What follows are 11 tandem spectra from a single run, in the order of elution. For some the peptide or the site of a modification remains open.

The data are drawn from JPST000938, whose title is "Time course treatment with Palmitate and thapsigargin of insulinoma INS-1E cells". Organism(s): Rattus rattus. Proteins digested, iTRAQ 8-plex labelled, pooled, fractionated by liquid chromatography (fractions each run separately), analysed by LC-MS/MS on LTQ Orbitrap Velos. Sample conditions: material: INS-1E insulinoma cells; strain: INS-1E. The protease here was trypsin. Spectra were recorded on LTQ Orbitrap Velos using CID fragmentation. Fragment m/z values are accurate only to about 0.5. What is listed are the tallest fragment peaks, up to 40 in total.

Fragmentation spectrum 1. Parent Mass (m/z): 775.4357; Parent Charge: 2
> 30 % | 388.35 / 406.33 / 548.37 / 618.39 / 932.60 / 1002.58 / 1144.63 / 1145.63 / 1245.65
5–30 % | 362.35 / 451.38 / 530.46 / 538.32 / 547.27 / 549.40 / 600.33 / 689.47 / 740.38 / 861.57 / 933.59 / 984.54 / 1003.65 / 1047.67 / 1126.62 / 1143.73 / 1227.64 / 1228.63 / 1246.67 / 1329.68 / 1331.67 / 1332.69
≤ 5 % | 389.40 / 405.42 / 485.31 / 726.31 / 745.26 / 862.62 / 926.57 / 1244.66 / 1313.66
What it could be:
#1 (itraq8)-TPDASPEPK(itraq8), confident
Intensity explained: 69%
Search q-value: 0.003
Neutral mass: 1548.857 Da
Peak labels: 1144.63 is y8 | 548.37 is y2 | 1145.63 is y8 isotope | 406.33 is b1 | 932.60 is y6 | 1002.58 is b7 | 618.39 is b3 | 984.54 is b7-H2O | 549.40 is y2 isotope | 1003.65 is b7 isotope | 933.59 is y6 isotope | 861.57 is y5 | 600.33 is b3-H2O | 689.47 is b4 | 451.38 is y1 | 1047.67 is y7 | 1126.62 is y8-H2O | 530.46 is y2-H2O | 862.62 is y5 isotope | 485.31 is b2-H2O

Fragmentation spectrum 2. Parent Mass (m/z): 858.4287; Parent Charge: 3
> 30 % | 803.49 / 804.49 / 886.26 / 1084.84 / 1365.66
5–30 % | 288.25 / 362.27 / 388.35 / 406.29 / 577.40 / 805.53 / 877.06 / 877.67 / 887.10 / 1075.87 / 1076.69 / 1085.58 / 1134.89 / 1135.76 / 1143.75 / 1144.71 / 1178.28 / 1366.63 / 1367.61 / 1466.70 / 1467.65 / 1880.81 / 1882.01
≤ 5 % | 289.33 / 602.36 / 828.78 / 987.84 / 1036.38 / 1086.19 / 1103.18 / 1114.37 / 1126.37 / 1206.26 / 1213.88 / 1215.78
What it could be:
#1 (itraq8)-TPPSTRPAAANESADPESSDLR, probable
Intensity explained: 61%
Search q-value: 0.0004
Neutral mass: 2572.264 Da
Peak labels: 803.49 is y7 | 1084.84 is y21++ | 804.49 is y7 isotope | 886.26 is b15++ | 1143.75 is b20++ | 288.25 is y2 | 1134.89 is b20-H2O++ | 406.29 is b1 | 877.06 is b15-H2O++ | 577.40 is y5 | 1076.69 is y10 | 828.78 is b14++ | 987.84 is y19++ | 1036.38 is y20++ | 1086.19 is b19++

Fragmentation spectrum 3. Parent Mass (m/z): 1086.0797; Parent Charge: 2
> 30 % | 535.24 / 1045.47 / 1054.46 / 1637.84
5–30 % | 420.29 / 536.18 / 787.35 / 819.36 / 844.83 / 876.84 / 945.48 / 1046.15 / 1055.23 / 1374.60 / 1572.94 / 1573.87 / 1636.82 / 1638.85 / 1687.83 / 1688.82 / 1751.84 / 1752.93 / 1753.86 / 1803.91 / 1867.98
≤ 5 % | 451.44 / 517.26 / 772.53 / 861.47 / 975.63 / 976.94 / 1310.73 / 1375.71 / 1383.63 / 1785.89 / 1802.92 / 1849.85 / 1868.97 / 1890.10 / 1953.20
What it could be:
#1 (itraq8)-LNHQMEGLAFQM(ox)K(itraq8), possible
#2 (itraq8)-LNHQM(ox)EGLAFQMK(itraq8), unlikely
Localization is not certain.
Neutral mass: 2170.145 Da
Peak labels, assuming the first: 787.35 is b11++ | 1573.87 is b11 | 1374.60 is y9 | 451.44 is y1 | 1375.71 is y9 isotope

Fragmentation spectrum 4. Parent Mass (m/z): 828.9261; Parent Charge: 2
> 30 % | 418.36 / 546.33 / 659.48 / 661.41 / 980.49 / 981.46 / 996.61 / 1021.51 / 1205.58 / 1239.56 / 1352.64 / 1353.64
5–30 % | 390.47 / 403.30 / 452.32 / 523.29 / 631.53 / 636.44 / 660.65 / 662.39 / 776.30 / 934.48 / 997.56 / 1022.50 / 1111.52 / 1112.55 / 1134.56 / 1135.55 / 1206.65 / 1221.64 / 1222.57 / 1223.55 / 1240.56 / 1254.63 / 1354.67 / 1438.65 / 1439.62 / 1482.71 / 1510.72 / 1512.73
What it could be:
#1 (itraq8)-FALSSNSQDEVR, probable
Intensity explained: 22%
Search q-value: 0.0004
Neutral mass: 1655.838 Da
Peak labels: 1205.58 is y11 | 1021.51 is y9 | 452.32 is b1 | 1134.56 is y10 | 523.29 is b2 | 1206.65 is y11 isotope | 636.44 is b3 | 1022.50 is y9 isotope | 934.48 is y8 | 1135.55 is y10 isotope | 1254.63 is b9 | 403.30 is y3 | 1482.71 is b11

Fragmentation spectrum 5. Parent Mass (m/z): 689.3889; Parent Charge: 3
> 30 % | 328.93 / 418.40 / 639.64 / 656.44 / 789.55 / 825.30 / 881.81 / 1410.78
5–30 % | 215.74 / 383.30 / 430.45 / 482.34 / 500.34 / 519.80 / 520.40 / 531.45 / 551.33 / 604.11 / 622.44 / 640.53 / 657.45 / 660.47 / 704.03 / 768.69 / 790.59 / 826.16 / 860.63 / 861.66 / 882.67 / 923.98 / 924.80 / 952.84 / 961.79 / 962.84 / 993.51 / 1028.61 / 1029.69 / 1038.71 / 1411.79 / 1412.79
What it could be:
#1 (itraq8)-IIEEAPAPGIDPEVRR, confident
Intensity explained: 71%
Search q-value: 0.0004
Neutral mass: 2065.145 Da
Peak labels: 328.93 is y5++ | 656.44 is y5 | 825.30 is y15++ | 639.64 is y12++ | 418.40 is b1 | 1410.78 is b11 | 789.55 is b4 | 860.63 is b5 | 657.45 is y5 isotope | 1411.79 is b11 isotope | 1028.61 is b7 | 660.47 is b3 | 531.45 is b2 | 768.69 is y14++ | 519.80 is y9++ | 790.59 is b4 isotope | 704.03 is y13++ | 430.45 is y3 | 861.66 is b5 isotope | 215.74 is y3++ | 1029.69 is b7 isotope | 604.11 is y11++ | 1038.71 is y9

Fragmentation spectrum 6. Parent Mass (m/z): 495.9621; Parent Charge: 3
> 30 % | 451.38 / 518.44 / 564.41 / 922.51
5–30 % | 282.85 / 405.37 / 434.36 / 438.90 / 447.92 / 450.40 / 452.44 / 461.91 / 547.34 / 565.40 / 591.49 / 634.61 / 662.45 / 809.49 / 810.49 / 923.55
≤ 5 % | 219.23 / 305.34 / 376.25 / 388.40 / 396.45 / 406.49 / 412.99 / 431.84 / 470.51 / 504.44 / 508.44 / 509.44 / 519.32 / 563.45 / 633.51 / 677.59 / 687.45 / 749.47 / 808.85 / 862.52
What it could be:
#1 (itraq8)-EIDM(ox)LLK(itraq8), probable
#2 (itraq8)-SGDIASSLK(itraq8), unlikely
Different peptides fit this precursor.
Intensity explained: 73%
Neutral mass: 1484.864 Da
Peak labels, assuming the first: 451.38 is y1 | 564.41 is y2 | 922.51 is b5 | 518.44 is b6++ | 809.49 is b4 | 405.37 is b4++ | 452.44 is y1 isotope | 923.55 is b5 isotope | 282.85 is y2++ | 810.49 is b4 isotope | 565.40 is y2 isotope | 662.45 is b3 | 677.59 is y3 | 412.99 is y4++ | 470.51 is y5++ | 509.44 is b6-H2O++

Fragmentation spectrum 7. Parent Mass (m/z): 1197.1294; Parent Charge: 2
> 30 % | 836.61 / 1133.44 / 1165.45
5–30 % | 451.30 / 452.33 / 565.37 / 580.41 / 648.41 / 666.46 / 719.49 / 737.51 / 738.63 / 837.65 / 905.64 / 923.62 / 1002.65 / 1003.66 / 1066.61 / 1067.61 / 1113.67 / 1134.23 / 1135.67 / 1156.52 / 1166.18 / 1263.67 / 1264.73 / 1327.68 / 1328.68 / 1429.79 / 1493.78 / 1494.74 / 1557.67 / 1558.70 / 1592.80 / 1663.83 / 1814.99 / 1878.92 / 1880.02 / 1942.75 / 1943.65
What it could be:
#1 (itraq8)-FLTAVSM(ox)EQPEM(ox)LEK(itraq8), confident
Intensity explained: 44%
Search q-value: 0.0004
Neutral mass: 2392.244 Da
Peak labels: 836.61 is b5 | 1066.61 is y6 | 1327.68 is b9 | 1328.68 is b9 isotope | 737.51 is b4 | 1557.67 is y10 | 452.33 is b1 | 837.65 is b5 isotope | 1558.70 is y10 isotope | 451.30 is y1 | 565.37 is b2 | 1067.61 is y6 isotope | 666.46 is b3 | 648.41 is b3-H2O | 923.62 is b6 | 719.49 is b4-H2O | 738.63 is b4 isotope | 580.41 is y2 | 905.64 is b6-H2O

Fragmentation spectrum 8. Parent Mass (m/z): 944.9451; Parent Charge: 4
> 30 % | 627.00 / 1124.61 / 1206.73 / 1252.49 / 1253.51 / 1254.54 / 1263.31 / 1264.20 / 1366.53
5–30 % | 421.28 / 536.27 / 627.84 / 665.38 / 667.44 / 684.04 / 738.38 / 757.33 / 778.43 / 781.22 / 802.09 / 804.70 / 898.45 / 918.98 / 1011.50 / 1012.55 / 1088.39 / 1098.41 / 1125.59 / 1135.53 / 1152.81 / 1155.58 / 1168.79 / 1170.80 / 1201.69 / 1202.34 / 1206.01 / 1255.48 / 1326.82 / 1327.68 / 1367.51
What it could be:
#1 (itraq8)-M(ox)QSAC(cam)LLSDM(ox)ESFK(itraq8)AANPGC(cam)C(cam)LEDFVR, confident
Intensity explained: 73%
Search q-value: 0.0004
Neutral mass: 3775.751 Da
Peak labels: 1263.31 is b17++ | 1252.49 is y10 | 627.00 is y10++ | 1253.51 is y10 isotope | 1124.61 is b7 | 1366.53 is y11 | 1011.50 is b6 | 1098.41 is y8 | 1206.01 is b16++ | 1125.59 is b7 isotope | 898.45 is b5 | 1367.51 is y11 isotope | 684.04 is y11++ | 1326.82 is b9 or y20++ | 738.38 is b4 | 1012.55 is b6 isotope | 1155.58 is y9 | 1088.39 is y16++ | 1152.81 is y17++ | 665.38 is y5 | 421.28 is y3 | 536.27 is y4 | 918.98 is b13++ | 1170.80 is b15++ | 1135.53 is b14++ | 667.44 is b3 | 778.43 is y6 | 802.09 is b11++

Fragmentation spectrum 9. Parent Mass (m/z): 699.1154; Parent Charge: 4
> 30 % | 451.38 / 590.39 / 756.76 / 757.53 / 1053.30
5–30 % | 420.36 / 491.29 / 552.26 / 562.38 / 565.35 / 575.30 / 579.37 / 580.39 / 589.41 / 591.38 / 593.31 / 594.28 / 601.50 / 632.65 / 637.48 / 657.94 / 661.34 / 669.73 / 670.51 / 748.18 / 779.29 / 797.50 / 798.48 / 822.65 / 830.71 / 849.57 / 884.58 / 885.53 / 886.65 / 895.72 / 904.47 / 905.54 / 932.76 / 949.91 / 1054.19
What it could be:
#1 (itraq8)-DAVVPSGGFFPTIGM(ox)LSC(cam)GEK(itraq8), confident
Intensity explained: 64%
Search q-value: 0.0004
Neutral mass: 2792.432 Da
Peak labels: 590.39 is b3 | 756.76 is y11++ | 451.38 is y1 | 1053.30 is y17++ | 637.48 is y3 | 601.50 is y8++ | 830.71 is y12++ | 591.38 is b3 isotope | 797.50 is y4 | 884.58 is y5 | 562.38 is a3 or y2-H2O | 420.36 is b1 | 491.29 is b2 | 932.76 is y14++ | 580.39 is y2 | 885.53 is y5 isotope | 798.48 is y4 isotope | 748.18 is y11-H2O++ | 657.94 is y9++ | 632.65 is b10-H2O++

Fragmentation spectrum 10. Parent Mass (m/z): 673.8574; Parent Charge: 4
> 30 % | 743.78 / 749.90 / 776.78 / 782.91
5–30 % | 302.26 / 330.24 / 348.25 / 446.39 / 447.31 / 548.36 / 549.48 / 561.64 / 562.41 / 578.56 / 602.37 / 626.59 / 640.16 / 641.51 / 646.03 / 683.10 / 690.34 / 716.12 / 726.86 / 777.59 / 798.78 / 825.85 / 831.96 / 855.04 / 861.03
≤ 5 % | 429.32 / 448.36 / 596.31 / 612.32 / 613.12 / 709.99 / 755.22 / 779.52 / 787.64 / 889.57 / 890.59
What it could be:
#1 (ac)-ASFVTEVLAHSGSLEK(itraq8)EDLGTR, confident
Intensity explained: 58%
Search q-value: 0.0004
Neutral mass: 2691.400 Da
Peak labels: 749.90 is b18+++ or y18+++ | 782.91 is y19+++ | 330.24 is b3-H2O | 716.12 is y17+++ | 447.31 is b4 | 602.37 is y14+++ | 626.59 is y8++ | 348.25 is b3 | 798.78 is y12++ | 578.56 is y13+++ | 690.34 is y6 | 548.36 is b5 | 683.10 is y9++ | 446.39 is y4 | 755.22 is y11++ | 889.57 is b8 | 448.36 is b4 isotope

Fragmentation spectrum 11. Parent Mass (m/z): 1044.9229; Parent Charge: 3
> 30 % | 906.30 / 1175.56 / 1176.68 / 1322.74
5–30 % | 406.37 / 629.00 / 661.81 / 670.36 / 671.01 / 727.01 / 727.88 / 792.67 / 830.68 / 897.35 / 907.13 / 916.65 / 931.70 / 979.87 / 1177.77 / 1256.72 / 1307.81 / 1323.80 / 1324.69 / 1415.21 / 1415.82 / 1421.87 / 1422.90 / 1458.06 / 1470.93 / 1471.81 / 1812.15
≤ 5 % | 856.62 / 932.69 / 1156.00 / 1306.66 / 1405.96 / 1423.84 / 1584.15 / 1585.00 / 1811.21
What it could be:
#1 (itraq8)-TPGDQILNLTILQVFPFTYESK(itraq8), probable
Intensity explained: 84%
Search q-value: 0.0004
Neutral mass: 3131.747 Da
Peak labels: 906.30 is b14++ | 1175.56 is y7 | 1322.74 is y8 | 1176.68 is y7 isotope | 1323.80 is y8 isotope | 727.01 is b11-H2O++ | 792.67 is b12++ | 406.37 is b1 | 1421.87 is y9 | 897.35 is b14-H2O++ | 1256.72 is b9 | 661.81 is y8++ | 629.00 is b9++ | 1470.93 is b11 | 830.68 is y4 | 1471.81 is b11 isotope | 916.65 is b6 | 979.87 is b15++ | 1812.15 is b14 isotope | 931.70 is y5 | 1422.90 is y9 isotope | 856.62 is b13++ | 1584.15 is b12 | 1585.00 is b12 isotope | 1811.21 is b14